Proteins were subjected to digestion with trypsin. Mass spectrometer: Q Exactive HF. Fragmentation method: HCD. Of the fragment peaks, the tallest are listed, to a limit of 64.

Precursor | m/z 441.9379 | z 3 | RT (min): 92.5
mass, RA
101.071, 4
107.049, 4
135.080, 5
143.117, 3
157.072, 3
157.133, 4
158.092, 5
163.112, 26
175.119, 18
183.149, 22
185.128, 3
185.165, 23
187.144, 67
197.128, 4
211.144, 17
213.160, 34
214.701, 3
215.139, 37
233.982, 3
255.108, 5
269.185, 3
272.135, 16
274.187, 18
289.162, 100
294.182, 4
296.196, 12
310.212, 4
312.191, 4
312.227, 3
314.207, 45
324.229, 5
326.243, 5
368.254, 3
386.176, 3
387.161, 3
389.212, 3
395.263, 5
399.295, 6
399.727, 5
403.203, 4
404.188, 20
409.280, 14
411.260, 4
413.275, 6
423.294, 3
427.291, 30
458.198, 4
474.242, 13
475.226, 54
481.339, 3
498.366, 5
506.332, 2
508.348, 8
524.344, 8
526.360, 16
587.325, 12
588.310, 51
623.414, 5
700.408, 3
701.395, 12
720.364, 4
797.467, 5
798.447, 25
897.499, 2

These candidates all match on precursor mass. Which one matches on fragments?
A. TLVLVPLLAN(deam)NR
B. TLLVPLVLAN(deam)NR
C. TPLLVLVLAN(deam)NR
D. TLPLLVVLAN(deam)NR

Choose A, TLVLVPLLAN(deam)NR.

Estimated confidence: 99%
Ion assignments:
175.119 y1
289.162 y2
404.188 y3
475.226 y4
588.310 y5
701.395 y6
798.447 y7
399.727 y7 2+
215.139 b2
314.207 b3
427.291 b4
526.360 b5
623.414 b6
158.092 y1-NH3
272.135 y2-NH3
386.176 y3-H2O
387.161 y3-NH3
458.198 y4-NH3
197.128 b2-H2O
296.196 b3-H2O
409.280 b4-H2O
508.348 b5-H2O
187.144 a2
399.295 a4
498.366 a5
157.133 internal-LA-CO
183.149 internal-PL-CO
185.128 internal-LA
185.165 internal-LV-CO
211.144 internal-PL
213.160 internal-LV
310.212 internal-LVP
312.227 internal-VLV
324.229 internal-PLL
326.243 internal-LVL
395.263 internal-PLLA
423.294 internal-LVPL